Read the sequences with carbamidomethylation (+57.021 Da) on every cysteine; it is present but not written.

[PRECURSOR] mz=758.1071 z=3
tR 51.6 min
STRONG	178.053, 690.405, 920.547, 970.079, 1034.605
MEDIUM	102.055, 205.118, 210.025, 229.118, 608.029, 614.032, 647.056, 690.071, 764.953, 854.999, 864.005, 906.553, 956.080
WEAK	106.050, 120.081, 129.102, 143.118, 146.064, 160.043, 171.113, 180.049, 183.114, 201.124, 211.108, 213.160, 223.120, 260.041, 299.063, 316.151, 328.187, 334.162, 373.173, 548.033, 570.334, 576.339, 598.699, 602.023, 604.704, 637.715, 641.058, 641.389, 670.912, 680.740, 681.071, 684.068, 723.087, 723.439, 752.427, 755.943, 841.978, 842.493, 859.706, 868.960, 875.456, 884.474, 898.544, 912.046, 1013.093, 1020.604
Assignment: IVRYTRKVPQVSTPTLVEVS [fairly high]
Monoisotopic mass: 2271.2951 Da
Precursor error: +1.9 ppm
Matched intensity: 52%
Organism: Bos taurus
Neutral mass: 2271.299 Da
Residues the ladder does not order: I1-V2, R3-V11, S12-T13, P14-T15
Ions assigned:
106.050 → y1
205.118 → y2
334.162 → y3
213.160 → b2
670.912 → b11^2+
764.953 → b13^2+
864.005 → b15^2+
920.547 → b16^2+
970.079 → b17^2+
1034.605 → b18^2+
316.151 → y3-18
755.943 → b13-18^2+
854.999 → b15-18^2+
752.427 → p-17^3+
201.124 → internal VE-28
211.108 → internal VE-18
229.118 → internal VE
328.187 → internal VEV
102.055 → immonium E

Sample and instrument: Material from Homo sapiens was analysed. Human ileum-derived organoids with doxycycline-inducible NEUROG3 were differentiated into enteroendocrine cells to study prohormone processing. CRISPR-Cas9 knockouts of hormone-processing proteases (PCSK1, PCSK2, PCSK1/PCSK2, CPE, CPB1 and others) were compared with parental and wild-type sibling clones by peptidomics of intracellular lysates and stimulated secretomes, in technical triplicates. Experimental condition: genotype: wild type. Protease digestion: not performed. Note that the instrument was Orbitrap Exploris 480.